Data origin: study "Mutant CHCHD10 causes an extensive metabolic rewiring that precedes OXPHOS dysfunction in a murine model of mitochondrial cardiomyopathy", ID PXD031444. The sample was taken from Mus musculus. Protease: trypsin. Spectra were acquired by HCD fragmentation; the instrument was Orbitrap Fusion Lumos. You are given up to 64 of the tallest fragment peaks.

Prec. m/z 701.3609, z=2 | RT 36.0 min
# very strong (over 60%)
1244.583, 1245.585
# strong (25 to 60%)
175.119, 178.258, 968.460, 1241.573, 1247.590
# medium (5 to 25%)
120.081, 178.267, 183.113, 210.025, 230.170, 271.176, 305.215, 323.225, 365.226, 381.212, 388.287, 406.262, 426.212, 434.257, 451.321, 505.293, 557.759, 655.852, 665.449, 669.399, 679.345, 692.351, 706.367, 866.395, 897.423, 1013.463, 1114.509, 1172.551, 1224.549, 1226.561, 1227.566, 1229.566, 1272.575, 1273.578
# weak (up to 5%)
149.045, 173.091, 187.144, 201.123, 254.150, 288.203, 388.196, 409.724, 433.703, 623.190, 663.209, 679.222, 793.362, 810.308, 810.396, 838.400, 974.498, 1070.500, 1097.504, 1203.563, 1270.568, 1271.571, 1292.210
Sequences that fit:
#1 (+304.21)-EASNC(+57.02)FTIR (prob. 0.99)
PTMs: a TMTpro tag on the N-terminus and carbamidomethylation on C5
Molecular formula: C53[13C]7H97N15[15N]2O19S
Monoisotopic mass: 1400.7043 Da
Intensity explained: 24%
Backbone bonds with an ion: 8 of 8
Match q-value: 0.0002
Observed mass: 1400.707 Da
Stretches of unproven order: none
Peak assignments: 175.119 -> y1, 288.203 -> y2, 810.396 -> y6, 897.423 -> y7, 968.460 -> y8, 434.257 -> b1, 505.293 -> b2, 706.367 -> b4, 866.395 -> b5, 1013.463 -> b6, 1114.509 -> b7, 271.176 -> y2-NH3, 793.362 -> y6-NH3, 406.262 -> a1, 838.400 -> a5, 692.351 -> precursor-H2O²⁺, 120.081 -> Imm-F, 305.215 -> intact tag